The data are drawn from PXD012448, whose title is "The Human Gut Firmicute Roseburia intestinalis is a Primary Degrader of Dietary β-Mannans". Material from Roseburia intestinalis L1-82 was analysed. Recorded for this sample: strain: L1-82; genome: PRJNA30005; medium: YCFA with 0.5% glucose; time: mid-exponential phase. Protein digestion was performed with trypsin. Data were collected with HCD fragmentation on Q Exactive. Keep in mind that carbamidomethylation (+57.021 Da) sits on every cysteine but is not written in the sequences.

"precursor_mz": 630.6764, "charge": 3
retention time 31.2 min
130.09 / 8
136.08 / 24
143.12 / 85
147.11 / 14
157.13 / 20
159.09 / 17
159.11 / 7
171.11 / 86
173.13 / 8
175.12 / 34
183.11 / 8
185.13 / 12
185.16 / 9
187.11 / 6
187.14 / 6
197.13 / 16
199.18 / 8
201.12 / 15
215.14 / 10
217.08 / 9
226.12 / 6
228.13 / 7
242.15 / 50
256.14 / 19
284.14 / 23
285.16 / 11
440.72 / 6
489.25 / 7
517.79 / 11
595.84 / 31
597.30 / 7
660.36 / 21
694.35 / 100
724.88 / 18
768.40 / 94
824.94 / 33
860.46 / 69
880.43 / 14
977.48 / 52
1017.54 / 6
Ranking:
#1 AVALSEEGVTASMVTIRR - 90%
Modifications: none | Elemental formula: C79H140N24O27S | Residues whose order the peaks leave open: A1-V2, G8-V9, T10-R17
Explained peaks: 175.12 [y1], 517.79 [y9^2], 595.84 [y11^2], 660.36 [y12^2], 724.88 [y13^2], 768.40 [y14^2], 824.94 [y15^2], 860.46 [y16^2], 171.11 [b2], 242.15 [b3], 1017.54 [y9-NH3], 143.12 [a2], 157.13 [AL-CO internal], 173.13 [LS-CO internal], 183.11 [LS-H2O internal], 185.13 [AL internal], 187.14 [TI-CO internal], 197.13 [TI-H2O internal], 201.12 [LS internal], 215.14 [TI internal], 217.08 [SE internal]
Probably mixed in: GLNPWPSAYTR, 2+, precursor 631.32. Ions: 285.16 [b3], 597.30 [y5], 694.35 [y6], 880.43 [y7], 977.48 [y8]